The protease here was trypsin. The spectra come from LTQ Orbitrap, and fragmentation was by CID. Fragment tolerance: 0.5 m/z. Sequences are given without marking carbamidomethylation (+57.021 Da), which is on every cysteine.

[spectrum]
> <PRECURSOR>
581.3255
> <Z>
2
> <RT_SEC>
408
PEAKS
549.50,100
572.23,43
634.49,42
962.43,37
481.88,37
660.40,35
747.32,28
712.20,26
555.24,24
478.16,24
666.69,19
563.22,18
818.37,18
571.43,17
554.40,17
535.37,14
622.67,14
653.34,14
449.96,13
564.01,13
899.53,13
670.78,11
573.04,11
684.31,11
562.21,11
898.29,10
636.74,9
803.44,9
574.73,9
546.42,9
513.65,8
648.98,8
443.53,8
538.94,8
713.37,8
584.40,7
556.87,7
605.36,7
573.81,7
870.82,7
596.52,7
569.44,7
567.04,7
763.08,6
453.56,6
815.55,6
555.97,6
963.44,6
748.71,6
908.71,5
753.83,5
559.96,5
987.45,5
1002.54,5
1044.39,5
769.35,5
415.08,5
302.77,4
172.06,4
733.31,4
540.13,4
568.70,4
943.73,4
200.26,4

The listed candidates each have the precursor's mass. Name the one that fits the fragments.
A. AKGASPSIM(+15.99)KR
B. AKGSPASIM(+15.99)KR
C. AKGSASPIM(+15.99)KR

Answer C: AKGSASPIM(+15.99)KR.

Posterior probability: 0.99
Identified fragments: 563.22: y4, 660.40: y5, 747.32: y6, 818.37: y7, 962.43: y9, 481.88: y9++, 415.08: b5, 712.20: b8, 987.45: b10, 172.06: a2, 684.31: a8, 572.23: parent-H2O++, 713.37: b8 isotope, 963.44: y9 isotope